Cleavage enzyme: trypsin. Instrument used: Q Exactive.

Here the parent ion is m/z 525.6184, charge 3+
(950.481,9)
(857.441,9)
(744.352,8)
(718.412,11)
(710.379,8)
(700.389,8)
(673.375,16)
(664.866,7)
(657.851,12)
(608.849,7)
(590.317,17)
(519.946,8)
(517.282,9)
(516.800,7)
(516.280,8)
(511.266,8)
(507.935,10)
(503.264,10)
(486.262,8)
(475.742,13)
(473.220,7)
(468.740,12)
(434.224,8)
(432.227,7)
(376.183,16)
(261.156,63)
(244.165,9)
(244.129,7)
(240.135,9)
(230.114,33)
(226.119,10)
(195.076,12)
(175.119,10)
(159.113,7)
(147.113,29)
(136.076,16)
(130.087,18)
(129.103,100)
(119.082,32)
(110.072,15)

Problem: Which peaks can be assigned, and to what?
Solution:
- 147.113: y1
- 261.156: y2
- 376.183: y3
- 590.317: y5
- 718.412: y6
- 608.849: y10++
- 673.375: y11++
- 230.114: b2
- 244.129: b4++
- 744.352: b6
- 857.441: b7
- 657.851: b11++
- 129.103: y1-H2O
- 130.087: y1-NH3
- 664.866: y11-NH3++
- 519.946: p-NH3+++

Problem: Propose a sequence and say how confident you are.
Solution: TQEKEQIKTLN[+0.9840]NK, very strong, 98%

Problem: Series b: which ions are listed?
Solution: b2, b4, b6, b7 and b11.